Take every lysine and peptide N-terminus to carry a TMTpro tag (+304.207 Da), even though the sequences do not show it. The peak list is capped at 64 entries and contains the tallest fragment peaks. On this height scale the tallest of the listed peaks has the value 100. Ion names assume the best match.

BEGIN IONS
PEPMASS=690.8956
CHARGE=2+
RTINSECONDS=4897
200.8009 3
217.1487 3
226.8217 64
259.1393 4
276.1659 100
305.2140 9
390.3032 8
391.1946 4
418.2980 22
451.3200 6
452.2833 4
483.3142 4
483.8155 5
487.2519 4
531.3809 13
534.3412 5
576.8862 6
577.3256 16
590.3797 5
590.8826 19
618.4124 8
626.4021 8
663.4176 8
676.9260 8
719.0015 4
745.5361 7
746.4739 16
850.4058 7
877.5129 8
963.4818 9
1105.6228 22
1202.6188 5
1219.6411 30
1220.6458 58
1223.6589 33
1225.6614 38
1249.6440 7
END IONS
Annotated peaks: 259.1393 y2-NH3; 276.1659 y2; 305.2140 whole tag; 390.3032 a1; 391.1946 y3; 418.2980 b1; 487.2519 y4-NH3; 531.3809 b2; 618.4124 b3; 746.4739 b4; 850.4058 y7; 877.5129 b5; 963.4818 y8; 1105.6228 b7
Best candidate: LLSQMLDTR
How sure: confident, 99%
Competing matches: none found
Calculated mass: 1379.7767 Da; Intensity explained: 40%; Bonds covered: 7 of 8; Protein match: HPt domain-containing protein (Bd2662, Q6MJV6); Species: Bdellovibrio bacteriovorus; Order taken from the database: T8-R9

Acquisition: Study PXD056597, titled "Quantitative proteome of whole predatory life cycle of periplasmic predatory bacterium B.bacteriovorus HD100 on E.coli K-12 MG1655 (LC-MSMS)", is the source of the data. This sample is of Bdellovibrio bacteriovorus HD100 origin. Conditions of this sample: strain: HD100 and K-12 MG1655; material: cell pellet; genotype: wild type; medium: Ca/HEPES buffer. Digest: trypsin. Acquired on Orbitrap Fusion Lumos.